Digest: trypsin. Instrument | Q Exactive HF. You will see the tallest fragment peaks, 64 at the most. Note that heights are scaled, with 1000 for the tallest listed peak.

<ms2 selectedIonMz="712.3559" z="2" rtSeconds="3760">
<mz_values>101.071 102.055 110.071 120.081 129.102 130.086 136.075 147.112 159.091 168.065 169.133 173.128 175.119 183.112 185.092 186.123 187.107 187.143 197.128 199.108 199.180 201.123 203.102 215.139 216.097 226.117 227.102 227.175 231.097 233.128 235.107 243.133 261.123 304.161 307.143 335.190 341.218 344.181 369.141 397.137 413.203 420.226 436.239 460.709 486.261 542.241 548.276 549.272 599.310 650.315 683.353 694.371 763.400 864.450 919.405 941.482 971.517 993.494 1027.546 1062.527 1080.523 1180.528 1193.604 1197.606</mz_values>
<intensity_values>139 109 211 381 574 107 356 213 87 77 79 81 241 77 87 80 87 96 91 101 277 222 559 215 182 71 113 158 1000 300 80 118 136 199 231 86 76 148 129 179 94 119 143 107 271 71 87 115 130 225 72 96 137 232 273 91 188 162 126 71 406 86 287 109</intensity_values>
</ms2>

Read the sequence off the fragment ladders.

Precursor m/z 712.3559 at 2+ works out to 1422.697 Da neutral mass.

The y ions, taken from the C-terminus, build up from water plus a proton (19.018):
y1 147.112: +128.094 = K
y2 307.143: +160.031 = C(+57.02)
y3 420.226: +113.083 = L/I
y4 549.272: +129.046 = E
y5 650.315: +101.043 = T
y6 763.400: +113.085 = L/I
y7 864.450: +101.050 = T
y8 993.494: +129.044 = E
y9 1080.523: +87.029 = S
y10 1193.604: +113.081 = L/I
The whole peptide (MH+) lies 230.10 above the last y ion, matching perhaps E + T, or M + V (order unknown)

b series, reading in from the N-terminus, initial value a proton (1.007):
b2 231.097: +230.090 = perhaps E + T, or M + V (order unknown)
b3 344.181: +113.084 = L/I

Together the steps give (230.090 Da)LSETLTELC(+57.02)K, with each open stretch written as its mass. Read L as L or I.

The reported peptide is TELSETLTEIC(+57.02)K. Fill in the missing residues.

TE accounts for the 230.090 gap (calc. 230.090).
The peptide's calculated mass is 1422.691 Da.

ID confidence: very high
Peak annotations: 102.055 is immonium E | 129.102 is y1-H2O | 130.086 is y1-NH3 | 147.112 is y1 | 203.102 is a2 | 231.097 is b2 | 307.143 is y2 | 344.181 is b3 | 413.203 is b4-H2O | 420.226 is y3 | 542.241 is b5-H2O | 549.272 is y4 | 650.315 is y5 | 763.400 is y6 | 864.450 is y7 | 993.494 is y8 | 1080.523 is y9 | 1193.604 is y10